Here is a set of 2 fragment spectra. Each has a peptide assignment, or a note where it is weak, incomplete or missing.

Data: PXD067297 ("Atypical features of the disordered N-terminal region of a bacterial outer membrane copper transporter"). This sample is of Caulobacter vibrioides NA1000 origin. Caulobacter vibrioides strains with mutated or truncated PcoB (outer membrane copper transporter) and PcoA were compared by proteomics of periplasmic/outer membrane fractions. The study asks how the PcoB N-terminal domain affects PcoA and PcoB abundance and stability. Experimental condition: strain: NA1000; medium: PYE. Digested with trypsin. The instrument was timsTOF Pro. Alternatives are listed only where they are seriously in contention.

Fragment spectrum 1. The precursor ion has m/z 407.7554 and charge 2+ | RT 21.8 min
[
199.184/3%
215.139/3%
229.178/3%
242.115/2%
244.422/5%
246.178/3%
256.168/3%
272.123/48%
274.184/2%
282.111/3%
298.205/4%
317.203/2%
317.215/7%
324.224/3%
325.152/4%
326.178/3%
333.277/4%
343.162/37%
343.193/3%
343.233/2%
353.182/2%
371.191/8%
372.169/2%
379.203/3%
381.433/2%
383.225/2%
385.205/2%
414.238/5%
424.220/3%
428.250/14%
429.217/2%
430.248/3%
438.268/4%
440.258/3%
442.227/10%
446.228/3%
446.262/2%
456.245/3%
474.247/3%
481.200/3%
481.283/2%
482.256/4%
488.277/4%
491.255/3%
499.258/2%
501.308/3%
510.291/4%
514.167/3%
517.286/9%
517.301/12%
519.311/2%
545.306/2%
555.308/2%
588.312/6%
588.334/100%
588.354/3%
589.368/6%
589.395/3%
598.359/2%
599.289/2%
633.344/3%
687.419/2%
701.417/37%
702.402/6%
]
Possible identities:
- LLAAEAVK [99%]
What each peak is: 246.178 y2, 317.215 y3, 446.262 y4, 517.301 y5, 588.334 y6, 701.417 y7, 428.250 y4-H2O, 199.184 a2, 272.123 internal AAE, 343.162 internal AAEA, 371.191 internal AEAV, 385.205 internal LAAE

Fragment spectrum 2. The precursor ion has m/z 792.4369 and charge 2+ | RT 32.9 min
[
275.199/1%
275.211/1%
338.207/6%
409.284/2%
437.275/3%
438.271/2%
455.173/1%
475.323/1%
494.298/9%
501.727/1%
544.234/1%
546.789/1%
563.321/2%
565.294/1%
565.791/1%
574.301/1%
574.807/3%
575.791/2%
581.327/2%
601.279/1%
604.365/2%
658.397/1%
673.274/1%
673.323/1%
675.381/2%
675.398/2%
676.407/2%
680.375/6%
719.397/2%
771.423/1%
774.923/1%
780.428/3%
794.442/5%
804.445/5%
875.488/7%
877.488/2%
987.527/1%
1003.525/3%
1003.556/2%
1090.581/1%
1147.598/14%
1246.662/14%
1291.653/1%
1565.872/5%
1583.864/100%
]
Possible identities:
- (-17.03)-QILVGSQAEAESIKK [50%]
- (-17.03)-QIIVGSQAEAESIKK [50%]
The I/L forms fit the peaks equally well.
What each peak is for the first candidate: 275.211 y2, 475.323 y4, 604.365 y5, 675.398 y6, 804.445 y7, 875.488 y8, 1003.556 y9, 1090.581 y10, 1147.598 y11, 574.301 y11++, 1246.662 y12, 680.375 y13++, 338.207 b3, 437.275 b4, 494.298 b5, 581.327 b6, 780.428 b8, 565.294 y11-H2O++, 565.791 y11-NH3++, 563.321 b6-H2O, 1291.653 b13-H2O, 1583.864 p